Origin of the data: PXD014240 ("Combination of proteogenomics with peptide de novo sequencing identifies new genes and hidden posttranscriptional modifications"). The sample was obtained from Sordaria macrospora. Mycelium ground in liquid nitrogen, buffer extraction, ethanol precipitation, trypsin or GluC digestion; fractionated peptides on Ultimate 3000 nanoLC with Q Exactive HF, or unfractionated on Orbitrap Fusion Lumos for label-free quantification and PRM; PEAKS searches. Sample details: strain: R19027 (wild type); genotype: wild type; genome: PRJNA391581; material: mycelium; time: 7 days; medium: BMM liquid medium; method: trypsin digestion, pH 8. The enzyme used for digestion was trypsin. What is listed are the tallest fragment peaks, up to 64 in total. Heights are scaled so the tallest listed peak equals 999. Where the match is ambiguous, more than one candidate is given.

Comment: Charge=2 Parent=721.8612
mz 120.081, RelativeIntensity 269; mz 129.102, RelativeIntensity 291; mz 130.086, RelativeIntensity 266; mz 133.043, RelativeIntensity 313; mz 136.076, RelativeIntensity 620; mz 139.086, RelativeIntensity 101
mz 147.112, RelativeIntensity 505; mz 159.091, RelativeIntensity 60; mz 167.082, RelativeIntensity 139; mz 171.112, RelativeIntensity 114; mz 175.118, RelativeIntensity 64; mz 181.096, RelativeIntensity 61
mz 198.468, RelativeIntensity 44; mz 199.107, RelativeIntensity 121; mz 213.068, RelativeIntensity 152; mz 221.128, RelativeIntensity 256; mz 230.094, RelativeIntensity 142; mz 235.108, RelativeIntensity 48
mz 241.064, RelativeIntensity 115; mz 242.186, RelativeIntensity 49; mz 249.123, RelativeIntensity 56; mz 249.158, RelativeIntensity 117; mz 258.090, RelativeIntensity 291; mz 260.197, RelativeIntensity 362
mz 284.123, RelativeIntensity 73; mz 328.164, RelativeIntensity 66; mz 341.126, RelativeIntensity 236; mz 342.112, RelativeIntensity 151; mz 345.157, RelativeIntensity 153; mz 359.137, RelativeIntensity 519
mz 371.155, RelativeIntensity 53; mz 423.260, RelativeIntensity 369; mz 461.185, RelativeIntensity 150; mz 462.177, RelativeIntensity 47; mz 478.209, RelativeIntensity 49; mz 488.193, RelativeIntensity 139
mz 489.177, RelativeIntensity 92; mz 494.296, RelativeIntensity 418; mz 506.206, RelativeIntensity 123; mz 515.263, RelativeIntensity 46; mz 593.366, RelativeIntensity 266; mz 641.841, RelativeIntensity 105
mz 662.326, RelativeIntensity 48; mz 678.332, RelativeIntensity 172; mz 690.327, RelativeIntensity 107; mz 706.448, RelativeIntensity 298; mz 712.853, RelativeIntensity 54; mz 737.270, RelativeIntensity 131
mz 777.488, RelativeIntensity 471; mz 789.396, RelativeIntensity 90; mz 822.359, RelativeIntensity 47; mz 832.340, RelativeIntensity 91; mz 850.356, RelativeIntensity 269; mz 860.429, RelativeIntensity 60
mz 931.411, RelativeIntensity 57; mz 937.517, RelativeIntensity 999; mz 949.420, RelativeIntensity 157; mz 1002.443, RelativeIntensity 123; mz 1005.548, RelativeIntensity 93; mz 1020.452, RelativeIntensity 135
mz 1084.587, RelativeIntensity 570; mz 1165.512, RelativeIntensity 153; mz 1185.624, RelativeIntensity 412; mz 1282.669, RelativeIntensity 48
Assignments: 120.081 = F immonium | 129.102 = y1-H2O | 130.086 = y1-NH3 | 133.043 = a1 | 136.076 = Y immonium | 147.112 = y1 | 171.112 = internal VA | 181.096 = internal PT-H2O | 199.107 = internal PT | 221.128 = internal TF-CO | 230.094 = a2 | 235.108 = internal AY | 242.186 = y2-H2O | 249.123 = internal TF | 258.090 = b2 | 260.197 = y2 | 341.126 = b3-H2O | 345.157 = internal C(+57.02)AL | 359.137 = b3 | 423.260 = y3 | 478.209 = a4 | 488.193 = b4-H2O | 494.296 = y4 | 506.206 = b4 | 593.366 = y5 | 641.841 = y11^2 | 690.327 = internal PTFC(+57.02)AL | 706.448 = y6 | 712.853 = precursor-H2O^2 | 737.270 = b6 | 777.488 = y7 | 822.359 = a7 | 832.340 = b7-H2O | 850.356 = b7 | 931.411 = b8-H2O | 937.517 = y8 | 949.420 = b8 | 1002.443 = b9-H2O | 1020.452 = b9 | 1084.587 = y9 | 1165.512 = b10-H2O | 1185.624 = y10 | 1282.669 = y11
Possible peptides:
1. C(+57.02)PTFC(+57.02)ALVAYIK | very strong
Modified residues: carbamidomethylation on C1 and carbamidomethylation on C5
Formula: C66H103N15O17S2
Calculated monoisotopic mass: 1441.7098 Da
Protein match: Glucose-6-phosphate 1-dehydrogenase (SMACR_04606, A0A8S8ZYY3)
Measured neutral mass: 1441.708 Da
Order not shown by the fragments: none